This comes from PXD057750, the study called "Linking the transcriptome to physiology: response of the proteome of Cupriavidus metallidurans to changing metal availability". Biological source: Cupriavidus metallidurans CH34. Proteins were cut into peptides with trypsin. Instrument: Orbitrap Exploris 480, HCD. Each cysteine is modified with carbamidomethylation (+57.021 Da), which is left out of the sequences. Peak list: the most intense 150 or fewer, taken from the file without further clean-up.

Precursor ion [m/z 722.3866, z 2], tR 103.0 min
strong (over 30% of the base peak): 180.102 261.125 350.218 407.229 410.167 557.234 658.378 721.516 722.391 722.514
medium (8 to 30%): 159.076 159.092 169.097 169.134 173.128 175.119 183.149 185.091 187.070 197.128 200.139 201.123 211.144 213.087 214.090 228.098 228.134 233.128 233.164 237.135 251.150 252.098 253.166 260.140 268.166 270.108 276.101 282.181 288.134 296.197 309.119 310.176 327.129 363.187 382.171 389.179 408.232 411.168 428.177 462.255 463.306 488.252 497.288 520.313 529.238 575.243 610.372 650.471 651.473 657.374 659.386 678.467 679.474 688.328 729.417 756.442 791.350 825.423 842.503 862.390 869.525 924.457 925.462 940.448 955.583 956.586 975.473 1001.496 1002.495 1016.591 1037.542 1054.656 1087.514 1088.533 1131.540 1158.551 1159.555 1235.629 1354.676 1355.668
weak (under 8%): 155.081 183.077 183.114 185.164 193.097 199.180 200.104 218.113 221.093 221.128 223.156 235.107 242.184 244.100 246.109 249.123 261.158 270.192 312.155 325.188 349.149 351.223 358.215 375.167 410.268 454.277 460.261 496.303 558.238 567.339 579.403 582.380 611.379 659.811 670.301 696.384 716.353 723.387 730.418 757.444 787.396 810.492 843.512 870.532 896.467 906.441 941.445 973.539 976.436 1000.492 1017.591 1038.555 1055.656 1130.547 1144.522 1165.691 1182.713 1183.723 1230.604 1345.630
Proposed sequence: [-17.0265]-QASGTFIVHIPYK, 99%
Chemical formula: C69H102N16O18
Precursor mass error: +2.0 ppm
Share of listed intensity explained: 30%
Cleavages seen: 10 of 12
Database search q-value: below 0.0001
From protein: Extra-cytoplasmatic solute receptor (bug, Q1LFC4)
Protein's organism: Cupriavidus metallidurans
Observed mass: 1442.759 Da
Fragment ions:
* 310.176 = y2
* 407.229 = y3
* 520.313 = y4
* 657.374 = y5
* 756.442 = y6
* 869.525 = y7
* 1016.591 = y8
* 183.077 = b2
* 270.108 = b3
* 327.129 = b4
* 428.177 = b5
* 575.243 = b6
* 688.328 = b7
* 787.396 = b8
* 924.457 = b9
* 1037.542 = b10
* 252.098 = b3-H2O
* 309.119 = b4-H2O
* 410.167 = b5-H2O
* 557.234 = b6-H2O
* 906.441 = b9-H2O
* 155.081 = a2
* 896.467 = a9
* 228.098 = int(SGT-H2O)
* 246.109 = int(SGT)
* 350.218 = int(IVH)
* 497.288 = int(FIVH)
* 351.223 = int(IVH) M+1
* 408.232 = y3 M+1
* 411.168 = b5-H2O M+1
* 558.238 = b6-H2O M+1
* 757.444 = y6 M+1
* 870.532 = y7 M+1
* 925.462 = b9 M+1
* 1017.591 = y8 M+1
Probable co-eluting peptide: LM[+15.9949]QVLLAPVVSEK [z=2] - b2 261.125, y3 363.187, y4 462.255, b4 488.252, y6 658.378, y7 729.417, y8 842.503, y9 955.583, y10 1054.656, y11 1182.713